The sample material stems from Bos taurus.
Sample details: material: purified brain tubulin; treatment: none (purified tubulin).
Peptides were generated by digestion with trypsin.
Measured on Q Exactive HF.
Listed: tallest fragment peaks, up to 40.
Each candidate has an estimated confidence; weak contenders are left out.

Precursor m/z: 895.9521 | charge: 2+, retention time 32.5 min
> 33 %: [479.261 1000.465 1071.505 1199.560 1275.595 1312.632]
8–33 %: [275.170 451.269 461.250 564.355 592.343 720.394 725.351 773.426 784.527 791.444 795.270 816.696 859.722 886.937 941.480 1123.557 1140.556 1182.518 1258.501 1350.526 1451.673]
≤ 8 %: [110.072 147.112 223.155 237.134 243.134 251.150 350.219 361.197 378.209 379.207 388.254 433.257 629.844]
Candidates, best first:
  DLHLLQKEH[+15.9949]EEEVR (0.25)
Marked peaks: 1071.505 is y8; 1199.560 is y9; 1312.632 is y10; 479.261 is b4; 592.343 is b5; 720.394 is b6; 1182.518 is y9-NH3; 461.250 is b4-H2O; 886.937 is precursor-H2O²⁺; 223.155 is int(LH-CO); 251.150 is int(LH); 110.072 is imm(H)